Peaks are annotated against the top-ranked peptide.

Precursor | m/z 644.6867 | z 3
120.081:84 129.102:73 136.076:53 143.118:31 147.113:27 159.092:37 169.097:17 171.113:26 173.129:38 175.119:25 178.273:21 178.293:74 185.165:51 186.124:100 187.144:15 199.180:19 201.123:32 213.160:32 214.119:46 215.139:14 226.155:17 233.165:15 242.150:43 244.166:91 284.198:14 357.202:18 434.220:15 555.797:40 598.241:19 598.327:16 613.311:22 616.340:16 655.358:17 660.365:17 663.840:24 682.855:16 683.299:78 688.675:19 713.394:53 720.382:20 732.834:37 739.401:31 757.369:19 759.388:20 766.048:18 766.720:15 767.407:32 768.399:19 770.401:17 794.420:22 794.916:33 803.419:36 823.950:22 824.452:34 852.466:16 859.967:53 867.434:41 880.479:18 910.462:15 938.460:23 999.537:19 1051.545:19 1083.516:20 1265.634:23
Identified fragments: 147.113 is y1 +K | 938.460 is y7 | 1051.545 is y8 +L | 1265.634 is y10 +DV | 682.855 is y11(2+) +V | 739.401 is y12(2+) +L | 803.419 is y13(2+) +Q | 859.967 is y14(2+) +I | 214.119 is b2 +NV | 129.102 is y1-H2O | 794.420 is y13-H2O(2+) | 794.916 is y13-NH3(2+) | 186.124 is a2 | 136.076 is Imm-Y
Shortlist:
1. NVIQLVDVLYNEEKQK - 99%
Modified residues: none
Formula: C86H142N22O28
Monoisotopic mass: 1931.0364 Da
Cleavages seen: 8 of 15
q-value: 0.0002
Neutral mass: 1931.038 Da
Order not shown by the fragments: N1-V2, D7-V8, Y10-Q15

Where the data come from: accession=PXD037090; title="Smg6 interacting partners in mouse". The sample derives from Mus musculus. Adult mouse testis lysate in nondenaturing buffer; IP with anti-SMG6, anti-SMG7 or rabbit IgG on Dynabeads Protein G; washed; nanoLC (C18, 30 min gradient) Orbitrap MS with HCD data-dependent acquisition. Sample details: material: chromatoid body from testis; genotype: control (Smg6 floxed, Ngn3-Cre negative); extract: DDX4 immunoprecipitation (chromatoid body isolation). enzyme=trypsin. Instrument and fragmentation method: LTQ Orbitrap Elite, HCD.